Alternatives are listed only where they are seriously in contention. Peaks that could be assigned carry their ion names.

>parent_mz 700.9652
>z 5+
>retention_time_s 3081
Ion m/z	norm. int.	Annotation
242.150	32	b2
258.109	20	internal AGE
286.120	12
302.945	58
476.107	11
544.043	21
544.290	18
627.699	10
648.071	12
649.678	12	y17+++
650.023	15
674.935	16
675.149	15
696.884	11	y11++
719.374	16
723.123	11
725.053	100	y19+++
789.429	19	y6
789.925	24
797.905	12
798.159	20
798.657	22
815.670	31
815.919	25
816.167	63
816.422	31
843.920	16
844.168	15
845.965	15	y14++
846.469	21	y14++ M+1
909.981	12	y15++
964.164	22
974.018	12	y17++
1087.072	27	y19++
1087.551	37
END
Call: IQAGEIGEMKDGVPEGAQLQGPVHRNPTYRPR
P(correct): 60%
Competing matches: none found

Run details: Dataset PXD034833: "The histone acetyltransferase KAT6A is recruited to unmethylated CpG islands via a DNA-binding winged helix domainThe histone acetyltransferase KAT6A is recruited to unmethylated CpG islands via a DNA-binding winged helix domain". The analysed material came from Homo sapiens. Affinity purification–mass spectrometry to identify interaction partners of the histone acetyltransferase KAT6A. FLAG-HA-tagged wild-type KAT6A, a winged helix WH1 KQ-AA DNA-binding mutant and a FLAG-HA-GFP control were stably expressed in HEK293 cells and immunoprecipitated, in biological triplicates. Sample conditions: strain: HEK293; material: cells; extract: FLAG immunoprecipitation. Proteolytic enzyme: trypsin. Spectra from Q Exactive HF, fragmentation method HCD.